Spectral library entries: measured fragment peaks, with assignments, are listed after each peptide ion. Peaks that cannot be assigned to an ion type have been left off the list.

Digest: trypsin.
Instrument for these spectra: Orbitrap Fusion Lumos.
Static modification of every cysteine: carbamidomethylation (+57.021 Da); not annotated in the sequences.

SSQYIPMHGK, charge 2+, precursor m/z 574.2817
```
1. (101.0708, 27%) Imm-Q
2. (110.0705, 10%) Imm-H
3. (129.1017, 5%) y1-18
4. (147.0753, 9%) a2
5. (157.0608, 5%) b2-18
6. (175.0686, 4%) b2
7. (204.1331, 9%) y2
8. (216.0963, 5%) internal SQ
9. (285.1190, 5%) b3-18
10. (292.1282, 5%) internal QY
11. (303.1295, 12%) b3
12. (323.1806, 4%) y3-18
13. (341.1931, 19%) y3
14. (366.1560, 9%) internal PMH
15. (438.1974, 4%) a4
16. (466.1910, 15%) b4
17. (472.2365, 3%) y4
18. (569.2860, 100%) y5
19. (682.3675, 28%) y6
20. (845.4335, 27%) y7
```
ID confidence: very strong, 99%